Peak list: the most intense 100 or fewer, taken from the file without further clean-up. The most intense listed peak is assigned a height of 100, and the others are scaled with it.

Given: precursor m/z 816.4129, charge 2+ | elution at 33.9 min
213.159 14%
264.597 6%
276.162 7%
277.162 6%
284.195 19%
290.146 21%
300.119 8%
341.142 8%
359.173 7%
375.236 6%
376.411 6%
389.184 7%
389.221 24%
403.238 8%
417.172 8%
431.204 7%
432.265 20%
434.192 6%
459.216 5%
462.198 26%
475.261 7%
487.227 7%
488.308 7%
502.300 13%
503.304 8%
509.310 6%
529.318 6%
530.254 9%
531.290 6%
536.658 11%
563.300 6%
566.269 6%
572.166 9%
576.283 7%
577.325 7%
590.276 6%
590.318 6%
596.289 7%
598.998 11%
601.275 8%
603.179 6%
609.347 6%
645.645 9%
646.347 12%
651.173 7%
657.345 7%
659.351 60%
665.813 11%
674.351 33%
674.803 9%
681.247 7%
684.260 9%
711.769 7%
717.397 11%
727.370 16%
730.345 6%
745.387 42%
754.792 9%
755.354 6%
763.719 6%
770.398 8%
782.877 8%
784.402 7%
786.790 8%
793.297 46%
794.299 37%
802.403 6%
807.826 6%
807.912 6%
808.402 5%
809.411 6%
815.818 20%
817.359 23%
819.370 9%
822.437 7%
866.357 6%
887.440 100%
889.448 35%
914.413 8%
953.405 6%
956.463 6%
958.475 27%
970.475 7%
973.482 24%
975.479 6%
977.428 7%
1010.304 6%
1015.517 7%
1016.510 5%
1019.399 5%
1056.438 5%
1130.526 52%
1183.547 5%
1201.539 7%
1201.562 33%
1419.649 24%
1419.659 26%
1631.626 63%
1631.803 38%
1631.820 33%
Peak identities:
887.440,y8
659.351,y6
1130.526,y11
745.387,b8
1631.820,prec
674.351,b7
1201.562,y12
958.475,y9
1419.659,y14
973.482,b10
389.221,int(VAFA)
284.195,b3
727.370,b8-H2O
213.159,b2
502.300,b5
665.813,y13-H2O++
717.397,a8
503.304,b5 13C
475.261,y4
956.463,b10-NH3
1183.547,y12-H2O
Hits:
1. IVAFAN[+0.9840]GAPMPSAQTR - fairly confident
Modifications: deamidation on N6 | Chemical formula: C71H114N20O22S | Monoisotopic mass: 1630.8137 Da | Error: -1.5 ppm | Backbone bonds with an ion: 8 of 15 | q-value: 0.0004 | Protein: Polyphosphate kinase (ppk1, A0A0H3C7E3) | Residues: 620-635 | Measured neutral mass: 1630.811 Da | Stretches of unproven order: I1-V2, N6-G7, P9-M10, P11-S12, A13-R16

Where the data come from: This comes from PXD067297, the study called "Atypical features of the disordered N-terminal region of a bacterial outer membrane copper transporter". Source species: Caulobacter vibrioides NA1000. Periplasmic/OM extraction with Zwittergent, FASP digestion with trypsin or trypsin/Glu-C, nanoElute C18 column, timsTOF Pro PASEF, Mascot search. Conditions of this sample: strain: NA1000; medium: PYE. Protease: trypsin. Instrument = timsTOF Pro.